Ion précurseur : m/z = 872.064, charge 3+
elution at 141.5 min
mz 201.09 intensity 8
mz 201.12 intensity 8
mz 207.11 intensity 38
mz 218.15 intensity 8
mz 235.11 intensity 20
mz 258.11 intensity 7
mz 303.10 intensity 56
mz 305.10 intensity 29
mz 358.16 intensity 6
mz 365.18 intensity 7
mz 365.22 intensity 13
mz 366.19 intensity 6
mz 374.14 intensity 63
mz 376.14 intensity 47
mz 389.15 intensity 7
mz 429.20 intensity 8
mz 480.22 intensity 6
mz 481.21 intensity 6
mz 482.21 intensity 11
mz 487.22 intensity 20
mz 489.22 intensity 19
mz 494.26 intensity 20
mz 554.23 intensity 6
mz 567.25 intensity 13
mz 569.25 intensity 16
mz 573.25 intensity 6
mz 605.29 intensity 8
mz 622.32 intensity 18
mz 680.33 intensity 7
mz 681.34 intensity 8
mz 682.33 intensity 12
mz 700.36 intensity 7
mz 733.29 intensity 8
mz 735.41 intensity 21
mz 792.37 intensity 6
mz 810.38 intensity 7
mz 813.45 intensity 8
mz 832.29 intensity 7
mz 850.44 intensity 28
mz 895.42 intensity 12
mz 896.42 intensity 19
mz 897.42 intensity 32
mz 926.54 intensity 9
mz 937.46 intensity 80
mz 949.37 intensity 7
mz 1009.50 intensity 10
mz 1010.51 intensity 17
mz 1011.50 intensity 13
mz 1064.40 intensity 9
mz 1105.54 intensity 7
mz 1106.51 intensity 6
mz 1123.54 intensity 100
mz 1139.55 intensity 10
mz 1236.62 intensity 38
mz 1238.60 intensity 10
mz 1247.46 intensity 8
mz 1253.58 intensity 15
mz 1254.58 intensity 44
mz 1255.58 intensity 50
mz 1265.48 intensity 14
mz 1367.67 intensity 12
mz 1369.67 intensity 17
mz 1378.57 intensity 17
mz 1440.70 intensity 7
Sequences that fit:
1. SFSSYM[Oxidation]MVDSNILWSDIQEFAK: 0.50
2. SFSSYMM[Oxidation]VDSNILWSDIQEFAK: 0.50
Observed mass: 2613.170 Da
Assigned peaks, taking the likeliest candidate: 218.15: y2 | 365.22: y3 | 494.26: y4 | 622.32: y5 | 735.41: y6 | 850.44: y7 | 937.46: y8 | 1123.54: y9 | 1236.62: y10 | 235.11: b2 | 949.37: b8 | 1064.40: b9 | 1265.48: b11 | 1378.57: b12 | 201.12: y2-NH3 | 605.29: y5-NH3 | 1105.54: y9-H2O | 1106.51: y9-NH3 | 1255.58: y21-NH3 2+ | 554.23: b5-H2O | 832.29: b7-H2O | 1247.46: b11-H2O | 207.11: a2 | 258.11: int QE | 389.15: int WSD

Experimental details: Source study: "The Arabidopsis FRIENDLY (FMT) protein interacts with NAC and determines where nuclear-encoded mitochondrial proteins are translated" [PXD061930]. Origin (species): Arabidopsis thaliana. Conditions of this sample: material: seedlings; time: 8 days growth, 6 h biotin labelling; medium: liquid medium; extract: streptavidin-purified biotinylated proteins, on-bead trypsin digest. Digestion of the proteins employed trypsin. Analysis was carried out on Q Exactive Plus.